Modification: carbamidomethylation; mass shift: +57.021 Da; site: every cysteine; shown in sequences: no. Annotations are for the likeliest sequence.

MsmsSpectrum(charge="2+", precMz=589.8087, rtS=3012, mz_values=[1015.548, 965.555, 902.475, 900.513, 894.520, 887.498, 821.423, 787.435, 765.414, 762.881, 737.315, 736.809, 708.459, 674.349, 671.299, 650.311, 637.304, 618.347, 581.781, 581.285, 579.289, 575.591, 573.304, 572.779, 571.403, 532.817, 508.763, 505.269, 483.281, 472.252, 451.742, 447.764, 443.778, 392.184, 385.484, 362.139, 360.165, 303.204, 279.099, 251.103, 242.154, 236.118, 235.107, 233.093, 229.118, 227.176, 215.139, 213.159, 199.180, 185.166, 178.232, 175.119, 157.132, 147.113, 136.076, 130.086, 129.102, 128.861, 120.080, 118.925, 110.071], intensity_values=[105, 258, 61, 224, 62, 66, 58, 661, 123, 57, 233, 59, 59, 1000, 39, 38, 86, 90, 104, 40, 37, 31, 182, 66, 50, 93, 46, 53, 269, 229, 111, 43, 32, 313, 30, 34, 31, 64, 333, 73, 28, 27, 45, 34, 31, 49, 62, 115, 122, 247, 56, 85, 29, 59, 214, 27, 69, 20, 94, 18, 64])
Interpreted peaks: {"175.119": "y1", "472.252": "y4", "573.304": "y5", "674.349": "y6", "787.435": "y7", "900.513": "y8", "1015.548": "y9", "279.099": "b2", "392.184": "b3", "505.269": "b4", "251.103": "a2", "199.180": "internal II-CO", "215.139": "internal IT", "227.176": "internal II", "229.118": "internal DI", "136.076": "Imm-Y"}
Assignment: YDIITTPAER
Match confidence: 99%
Also possible: none found
PTMs: none
Formula: C52H83N13O18
Matched intensity: 53%
Taxon: Mus musculus
Stretches of unproven order: P7-E9

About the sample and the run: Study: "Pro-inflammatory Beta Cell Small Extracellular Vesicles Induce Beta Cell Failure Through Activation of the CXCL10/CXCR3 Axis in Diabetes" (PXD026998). The sample is from Mus musculus. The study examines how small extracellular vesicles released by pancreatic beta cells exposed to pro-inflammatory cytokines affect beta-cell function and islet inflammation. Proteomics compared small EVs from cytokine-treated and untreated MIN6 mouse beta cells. The sample: strain: MIN6; material: small extracellular vesicles from beta cells. Peptides were produced with trypsin as the protease. Instrument: Orbitrap Fusion Lumos; fragmentation: HCD.